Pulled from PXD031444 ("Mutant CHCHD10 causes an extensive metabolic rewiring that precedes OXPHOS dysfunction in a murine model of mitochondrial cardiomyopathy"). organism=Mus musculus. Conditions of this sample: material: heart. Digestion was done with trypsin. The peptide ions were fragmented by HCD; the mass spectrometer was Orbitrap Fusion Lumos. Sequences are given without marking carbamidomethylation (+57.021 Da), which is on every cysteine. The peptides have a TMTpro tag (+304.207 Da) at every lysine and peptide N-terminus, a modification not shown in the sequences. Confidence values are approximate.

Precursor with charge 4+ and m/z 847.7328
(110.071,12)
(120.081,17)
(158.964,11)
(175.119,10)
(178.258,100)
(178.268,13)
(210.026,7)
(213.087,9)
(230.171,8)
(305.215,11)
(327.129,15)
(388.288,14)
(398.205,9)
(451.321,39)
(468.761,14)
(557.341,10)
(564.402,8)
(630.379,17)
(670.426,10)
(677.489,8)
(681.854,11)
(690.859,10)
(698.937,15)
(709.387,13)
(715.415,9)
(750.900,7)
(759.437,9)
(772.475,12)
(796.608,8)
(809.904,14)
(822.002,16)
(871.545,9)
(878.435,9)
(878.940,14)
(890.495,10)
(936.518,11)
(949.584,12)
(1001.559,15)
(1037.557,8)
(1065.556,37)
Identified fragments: 120.081 Imm-F | 305.215 whole tag | 327.129 internal PDN | 451.321 y1 | 564.402 y2 | 670.426 y6²⁺ | 677.489 y3 | 698.937 y7²⁺ | 709.387 b4 | 759.437 b5-CH4SO | 772.475 y8²⁺ | 822.002 y9²⁺ | 871.545 y10²⁺ | 936.518 b6 | 949.584 y12²⁺ | 1001.559 b7-CH4SO | 1037.557 a7 | 1065.556 b7
Possible identities:
#1 GM[Oxidation]SLNLEPDNVGVVVFGN[Deamidated]DKLIK, 95%
Modifications: oxidation on M2 and deamidation on N18
Theoretical neutral mass: 3386.8941 Da
Error: +2.4 ppm
Explained intensity: 45%
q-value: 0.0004
Order not shown by the fragments: G1-L4, N5-L6, P8-V11, G12-V13, N18-K20